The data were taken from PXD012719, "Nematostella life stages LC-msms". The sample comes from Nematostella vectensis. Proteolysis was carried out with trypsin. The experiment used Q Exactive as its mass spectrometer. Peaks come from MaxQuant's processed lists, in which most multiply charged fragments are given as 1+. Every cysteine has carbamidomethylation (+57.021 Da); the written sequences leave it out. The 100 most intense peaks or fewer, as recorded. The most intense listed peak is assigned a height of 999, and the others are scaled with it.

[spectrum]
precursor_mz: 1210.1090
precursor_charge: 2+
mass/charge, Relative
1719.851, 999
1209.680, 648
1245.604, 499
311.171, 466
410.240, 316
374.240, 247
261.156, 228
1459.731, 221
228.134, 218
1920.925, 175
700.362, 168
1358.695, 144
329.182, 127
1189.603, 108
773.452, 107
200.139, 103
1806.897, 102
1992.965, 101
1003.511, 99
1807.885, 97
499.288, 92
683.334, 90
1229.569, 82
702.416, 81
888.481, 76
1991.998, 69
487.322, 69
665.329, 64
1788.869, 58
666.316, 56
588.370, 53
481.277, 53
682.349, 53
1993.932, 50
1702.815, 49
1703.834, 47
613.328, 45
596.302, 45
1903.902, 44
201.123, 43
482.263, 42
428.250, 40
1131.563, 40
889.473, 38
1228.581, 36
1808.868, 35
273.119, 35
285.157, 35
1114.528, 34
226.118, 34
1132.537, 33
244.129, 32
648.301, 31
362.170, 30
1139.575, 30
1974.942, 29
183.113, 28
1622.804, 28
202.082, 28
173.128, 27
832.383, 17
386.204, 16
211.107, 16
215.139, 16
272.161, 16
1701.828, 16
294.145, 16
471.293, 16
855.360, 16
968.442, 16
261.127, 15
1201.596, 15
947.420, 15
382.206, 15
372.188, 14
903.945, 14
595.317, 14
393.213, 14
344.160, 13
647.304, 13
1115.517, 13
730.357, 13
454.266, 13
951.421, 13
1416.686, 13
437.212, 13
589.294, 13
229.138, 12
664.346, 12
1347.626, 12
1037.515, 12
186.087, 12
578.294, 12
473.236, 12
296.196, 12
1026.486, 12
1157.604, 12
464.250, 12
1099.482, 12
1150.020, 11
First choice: NLTVANSPYTINQDDANTIINK (firm, 99%)
PTMs: none | Mass error: +0.3 ppm | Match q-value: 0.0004 | Protein match: Inorganic pyrophosphatase (NEMVEDRAFT_v1g191879, A7SNY2) | Organism: Nematostella vectensis
Annotated peaks: 173.128 internal-TV-CO, 183.113 internal-TV-H2O, 186.087 internal-AN, 200.139 a2, 201.123 internal-TV, 202.082 internal-NS, 211.107 b2-NH3, 215.139 internal-LT, 228.134 b2, 229.138 b2 13C, 244.129 y2-NH3, 261.156 y2, 272.161 internal-TVA, 273.119 internal-ANS, 285.157 internal-VAN, 311.171 b3-H2O, 329.182 b3, 344.160 internal-PYT-H2O, 362.170 internal-PYT, 372.188 internal-VANS, 374.240 y3, 386.204 internal-TVAN, 410.240 b4-H2O, 428.250 b4, 471.293 a5, 481.277 b5-H2O, 482.263 b5-NH3, 487.322 y4, 499.288 b5, 588.370 y5, 589.294 internal-PYTIN, 595.317 b6-H2O, 596.302 b6-NH3, 613.328 b6, 682.349 b7-H2O, 683.334 b7-NH3, 700.362 b7, 702.416 y6, 773.452 y7, 888.481 y8, 903.945 y16 2+, 1003.511 y9, 1037.515 y19-NH3 2+, 1114.528 y10-NH3, 1131.563 y10, 1201.596 p-NH3 2+, 1228.581 y11-NH3, 1245.604 y11, 1358.695 y12, 1459.731 y13, 1622.804 y14, 1701.828 y15-H2O, 1702.815 y15-NH3, 1719.851 y15, 1788.869 y16-H2O, 1806.897 y16, 1807.885 y16 13C, 1903.902 y17-NH3, 1920.925 y17, 1974.942 y18-NH3